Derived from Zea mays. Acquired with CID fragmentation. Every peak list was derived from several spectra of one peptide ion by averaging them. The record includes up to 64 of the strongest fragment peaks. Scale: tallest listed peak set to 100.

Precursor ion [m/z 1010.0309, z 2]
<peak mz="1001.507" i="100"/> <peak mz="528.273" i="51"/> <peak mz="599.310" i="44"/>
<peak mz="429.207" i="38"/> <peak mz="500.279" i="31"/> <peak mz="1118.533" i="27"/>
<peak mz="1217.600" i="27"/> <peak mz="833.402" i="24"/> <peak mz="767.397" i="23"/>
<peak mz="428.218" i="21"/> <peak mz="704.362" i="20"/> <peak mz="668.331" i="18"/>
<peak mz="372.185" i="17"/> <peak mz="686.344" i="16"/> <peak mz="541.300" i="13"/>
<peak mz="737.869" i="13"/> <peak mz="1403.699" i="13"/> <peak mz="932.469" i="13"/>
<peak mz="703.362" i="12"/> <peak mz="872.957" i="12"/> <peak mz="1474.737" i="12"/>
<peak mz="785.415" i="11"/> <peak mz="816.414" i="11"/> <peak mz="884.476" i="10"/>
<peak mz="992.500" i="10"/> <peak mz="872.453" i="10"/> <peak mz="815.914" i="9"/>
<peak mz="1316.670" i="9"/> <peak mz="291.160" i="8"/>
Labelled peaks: y3 +SGK (291.160) | y4 +H (428.218) | y5 +L (541.300) | y6 +Y (704.362) | y7 +E (833.402) | y8 +V (932.469) | y10 +DA (1118.533) | y11 +V (1217.600) | y12 +V (1316.670) | y13 +S (1403.699) | y14 +A (1474.737) | y14²⁺ (737.869) | y16²⁺ +GV (815.914) | y17²⁺ +L (872.453) | b7 (703.362) | b3-NH3 (372.185) | b4-NH3 (429.207) | b5-NH3 (528.273) | b6-NH3 (599.310) | b7-NH3 (686.344) | b8-NH3 (785.415) | b9-NH3 (884.476) | parent-NH3²⁺ (1001.507) | y16²⁺+i (816.414) | y17²⁺+i (872.957)
ID: QFLGVASVVDAVEYLHSGK
ID confidence: very high
Other contenders: none close
Mods: none; Elemental formula: C92H143N23O28; Calculated monoisotopic mass: 2018.0473 Da; Explained intensity: 87%; Residues the ladder does not order: Q1-F2, G4-V5, D10-A11, S17-K19